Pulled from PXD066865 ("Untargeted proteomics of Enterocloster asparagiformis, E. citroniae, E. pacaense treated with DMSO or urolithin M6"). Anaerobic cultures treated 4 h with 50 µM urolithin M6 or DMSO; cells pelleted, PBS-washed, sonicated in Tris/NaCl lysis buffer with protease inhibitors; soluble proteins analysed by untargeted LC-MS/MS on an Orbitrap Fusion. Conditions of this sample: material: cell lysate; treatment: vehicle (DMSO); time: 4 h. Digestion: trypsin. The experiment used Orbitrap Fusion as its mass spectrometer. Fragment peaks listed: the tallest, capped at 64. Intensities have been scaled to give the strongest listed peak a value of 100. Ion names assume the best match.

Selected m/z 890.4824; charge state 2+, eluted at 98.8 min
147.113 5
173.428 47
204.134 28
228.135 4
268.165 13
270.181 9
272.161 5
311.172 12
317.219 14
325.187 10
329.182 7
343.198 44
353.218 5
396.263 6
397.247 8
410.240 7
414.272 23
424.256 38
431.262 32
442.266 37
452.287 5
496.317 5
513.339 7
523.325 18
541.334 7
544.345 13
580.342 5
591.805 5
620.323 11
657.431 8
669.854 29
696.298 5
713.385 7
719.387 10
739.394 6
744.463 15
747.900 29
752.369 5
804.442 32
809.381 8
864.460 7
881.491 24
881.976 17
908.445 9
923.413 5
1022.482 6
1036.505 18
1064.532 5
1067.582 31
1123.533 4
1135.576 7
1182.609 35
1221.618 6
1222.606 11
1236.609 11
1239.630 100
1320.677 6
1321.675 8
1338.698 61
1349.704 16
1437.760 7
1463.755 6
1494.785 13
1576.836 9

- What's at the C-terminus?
  It is lysine (K).

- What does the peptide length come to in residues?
  It has 18 residues.

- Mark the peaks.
  147.113 y1, 204.134 y2, 317.219 y3, 431.262 y4, 544.345 y5, 657.431 y6, 744.463 y7, 1067.582 y10, 1182.609 y11, 591.805 y11^2, 1239.630 y12, 620.323 y12^2, 1338.698 y13, 669.854 y13^2, 1437.760 y14, 719.387 y14^2, 1494.785 y15, 747.900 y15^2, 804.442 y16^2, 343.198 b4, 442.266 b5, 541.334 b6, 713.385 b8, 1036.505 b11, 1123.533 b12, 1236.609 b13, 1349.704 b14, 1463.755 b15, 1576.836 b16, 1221.618 y12-H2O, 1222.606 y12-NH3, 1320.677 y13-H2O, 1321.675 y13-NH3, 739.394 y15-NH3^2, 268.165 b3-H2O, 325.187 b4-H2O, 424.256 b5-H2O, 523.325 b6-H2O, 580.342 b7-H2O, 414.272 a5, 513.339 a6, 881.976 parent-NH3^2, 228.135 IN internal, 270.181 IGV internal, 272.161 TIG internal

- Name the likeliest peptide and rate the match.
  ATIGVVGN[Deamidated]GEHSLINIGK (confident)

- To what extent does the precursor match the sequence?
  The deviation from the calculated m/z of 890.4836 is -1.4 ppm.

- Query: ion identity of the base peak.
  m/z 1239.630 corresponds to y12, i.e. the last 12 residues (GNGEHSLINIGK), charge 1+.

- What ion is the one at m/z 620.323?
  The peak at m/z 620.323 is the ion y12^2, which here means the last 12 residues (GNGEHSLINIGK), charge 2+.